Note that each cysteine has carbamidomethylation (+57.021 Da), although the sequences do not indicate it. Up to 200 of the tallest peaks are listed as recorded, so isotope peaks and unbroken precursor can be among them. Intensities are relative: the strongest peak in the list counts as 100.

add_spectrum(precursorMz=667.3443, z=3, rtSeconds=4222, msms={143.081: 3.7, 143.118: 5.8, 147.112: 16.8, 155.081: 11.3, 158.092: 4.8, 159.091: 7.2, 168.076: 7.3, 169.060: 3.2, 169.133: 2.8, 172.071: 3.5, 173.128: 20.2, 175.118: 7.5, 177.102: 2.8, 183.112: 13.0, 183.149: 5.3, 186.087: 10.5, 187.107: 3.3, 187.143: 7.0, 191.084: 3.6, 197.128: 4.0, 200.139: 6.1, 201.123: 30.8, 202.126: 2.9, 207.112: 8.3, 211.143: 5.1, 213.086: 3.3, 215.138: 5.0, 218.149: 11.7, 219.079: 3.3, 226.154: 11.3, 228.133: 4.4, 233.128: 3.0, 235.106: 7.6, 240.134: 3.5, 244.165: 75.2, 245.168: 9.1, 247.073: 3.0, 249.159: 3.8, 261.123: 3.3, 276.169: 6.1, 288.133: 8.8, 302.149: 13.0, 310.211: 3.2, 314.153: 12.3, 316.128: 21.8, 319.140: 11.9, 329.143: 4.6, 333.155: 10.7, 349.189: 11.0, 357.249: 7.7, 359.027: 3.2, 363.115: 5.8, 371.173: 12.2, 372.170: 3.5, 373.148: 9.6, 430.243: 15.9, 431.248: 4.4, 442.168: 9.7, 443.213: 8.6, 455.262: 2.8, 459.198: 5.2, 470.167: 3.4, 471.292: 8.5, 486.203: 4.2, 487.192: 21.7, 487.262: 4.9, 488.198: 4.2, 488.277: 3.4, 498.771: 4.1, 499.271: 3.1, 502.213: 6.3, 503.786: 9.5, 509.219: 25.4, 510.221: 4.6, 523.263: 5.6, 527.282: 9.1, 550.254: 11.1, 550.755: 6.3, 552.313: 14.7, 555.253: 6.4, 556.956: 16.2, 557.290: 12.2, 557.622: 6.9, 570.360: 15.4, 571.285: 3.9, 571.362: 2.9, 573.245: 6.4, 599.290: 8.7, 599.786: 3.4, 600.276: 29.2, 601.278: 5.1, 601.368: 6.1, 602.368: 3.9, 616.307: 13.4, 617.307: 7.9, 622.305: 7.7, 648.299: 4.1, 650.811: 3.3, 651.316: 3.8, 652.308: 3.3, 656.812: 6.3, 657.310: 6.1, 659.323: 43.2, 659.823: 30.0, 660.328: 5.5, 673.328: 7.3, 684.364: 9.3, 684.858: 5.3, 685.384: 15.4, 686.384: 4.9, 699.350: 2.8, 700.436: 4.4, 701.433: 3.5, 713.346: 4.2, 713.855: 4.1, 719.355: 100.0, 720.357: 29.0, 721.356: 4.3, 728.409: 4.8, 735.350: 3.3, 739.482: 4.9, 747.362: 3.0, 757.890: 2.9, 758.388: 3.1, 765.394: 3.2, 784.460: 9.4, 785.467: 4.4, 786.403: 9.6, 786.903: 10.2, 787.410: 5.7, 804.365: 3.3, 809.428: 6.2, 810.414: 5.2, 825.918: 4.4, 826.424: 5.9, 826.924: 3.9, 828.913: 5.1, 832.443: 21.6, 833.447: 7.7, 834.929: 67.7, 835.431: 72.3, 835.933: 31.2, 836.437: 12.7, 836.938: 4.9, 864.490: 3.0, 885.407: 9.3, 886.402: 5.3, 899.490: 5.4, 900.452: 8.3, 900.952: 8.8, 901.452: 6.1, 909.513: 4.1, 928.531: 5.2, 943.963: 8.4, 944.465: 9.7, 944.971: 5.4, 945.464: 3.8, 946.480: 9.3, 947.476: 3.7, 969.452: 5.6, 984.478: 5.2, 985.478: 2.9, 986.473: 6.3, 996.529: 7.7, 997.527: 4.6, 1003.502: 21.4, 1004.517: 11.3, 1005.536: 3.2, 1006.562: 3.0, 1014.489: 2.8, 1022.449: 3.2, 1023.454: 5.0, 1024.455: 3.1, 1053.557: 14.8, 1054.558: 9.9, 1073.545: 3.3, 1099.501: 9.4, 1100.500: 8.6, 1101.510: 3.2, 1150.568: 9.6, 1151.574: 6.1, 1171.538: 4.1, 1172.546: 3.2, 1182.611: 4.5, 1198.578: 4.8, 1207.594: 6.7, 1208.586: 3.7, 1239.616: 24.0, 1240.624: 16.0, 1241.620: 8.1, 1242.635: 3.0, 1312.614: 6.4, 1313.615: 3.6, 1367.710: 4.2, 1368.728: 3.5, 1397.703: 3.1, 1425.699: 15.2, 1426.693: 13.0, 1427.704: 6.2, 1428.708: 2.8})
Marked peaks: y1 147.112, y2 244.165, y3 357.249, y4 471.292, y5 570.360, y6 685.384, y7 784.460, y8 899.490, y9 996.529, y9^2 498.771, y10 1053.557, y10^2 527.282, y11 1182.611, y12 1239.616, y13 1367.710, y13^2 684.364, y14^2 757.890, y15^2 786.403, y16^2 834.929, y16^3 556.956, y17^2 900.452, y18^2 943.963, b2 201.123, y2-18 226.154, y16-18^2 825.918, y16-17^2 826.424, b2-18 183.112, b3-18 314.153, b10-18 986.473, b12-17^2 600.276, a2 173.128, int(PGF) 302.149, int(DVN) 329.143, int(PGFK) 430.243, int(PGFKG) 487.262, int(PGFKGE) 616.307, b2 isotope 202.126, y2 isotope 245.168, int(PGFK) isotope 431.248, y9^2 isotope 499.271, y16^3 isotope 557.290, y16^3 2nd isotope 557.622, y5 isotope 571.362, int(PGFKGE) isotope 617.307, y6 isotope 686.384, y14^2 isotope 758.388, y7 isotope 785.467, y15^2 isotope 786.903, y15^2 2nd isotope 787.410, y16-17^2 isotope 826.924, y16^2 isotope 835.431, y16^2 2nd isotope 835.933, y16^2 3rd isotope 836.437, y17^2 isotope 900.952, y17^2 2nd isotope 901.452, y18^2 isotope 944.465, y18^2 2nd isotope 944.971, y9 isotope 997.527, y10 isotope 1054.558, y12 isotope 1240.624, y12 2nd isotope 1241.620
Peptide call: ISMPGFKGEGPDVDVNLPK [99%]
PTMs: none
Mass error: +1.3 ppm
Explained intensity: 43%
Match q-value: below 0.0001
From protein: Neuroblast differentiation-associated protein AHNAK (AHNAK, Q09666)
Probable co-eluting peptide: HVGQTPAESDFQVLEIAR [z=3] - y1 175.118, b5 523.263, y5 601.368, y6 700.436, b10 1022.449

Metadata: Organism of origin: Homo sapiens. For digestion, trypsin was used. Measurements were performed with Q Exactive as the instrument.